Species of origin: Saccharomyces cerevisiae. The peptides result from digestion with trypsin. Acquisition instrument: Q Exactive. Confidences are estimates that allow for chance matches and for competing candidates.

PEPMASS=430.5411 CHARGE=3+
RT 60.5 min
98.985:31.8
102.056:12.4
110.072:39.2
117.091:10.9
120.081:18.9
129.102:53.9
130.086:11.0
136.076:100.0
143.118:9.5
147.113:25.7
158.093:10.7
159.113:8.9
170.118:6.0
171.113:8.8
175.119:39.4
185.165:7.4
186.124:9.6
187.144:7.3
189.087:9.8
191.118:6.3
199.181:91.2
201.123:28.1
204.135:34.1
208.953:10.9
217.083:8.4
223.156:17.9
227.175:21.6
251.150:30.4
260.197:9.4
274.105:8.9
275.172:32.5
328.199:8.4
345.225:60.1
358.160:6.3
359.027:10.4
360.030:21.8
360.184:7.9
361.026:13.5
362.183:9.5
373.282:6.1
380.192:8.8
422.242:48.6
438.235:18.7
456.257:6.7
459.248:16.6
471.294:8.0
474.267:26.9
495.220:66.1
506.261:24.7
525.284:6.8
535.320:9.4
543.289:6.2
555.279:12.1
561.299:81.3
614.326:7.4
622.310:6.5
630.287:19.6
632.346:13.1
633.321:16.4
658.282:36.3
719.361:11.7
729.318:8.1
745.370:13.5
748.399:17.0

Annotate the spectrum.
175.119 = y1 +R, 345.225 = y3 +GL, 474.267 = y4 +E, 561.299 = y5 +S, 251.150 = b2 +HL, 380.192 = b3 +E, 495.220 = b4 +D, 658.282 = b5 +Y, 729.318 = b6 +A, 158.093 = y1-NH3, 328.199 = y3-NH3, 456.257 = y4-H2O, 543.289 = y5-H2O, 614.326 = y6-H2O, 362.183 = b3-H2O, 223.156 = a2, 630.287 = a5, 143.118 = GL-CO internal, 171.113 = GL internal, 189.087 = SE-CO internal, 217.083 = SE internal, 274.105 = SEG internal, 358.160 = LED internal, 102.056 = immonium E, 110.072 = immonium H, 136.076 = immonium Y

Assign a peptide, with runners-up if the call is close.
HLEDYASEGLR (confidence 99%)

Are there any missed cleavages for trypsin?
Zero missed sites.

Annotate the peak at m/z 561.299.
m/z 561.299, ion y5, the last 5 residues (SEGLR), charge 1+.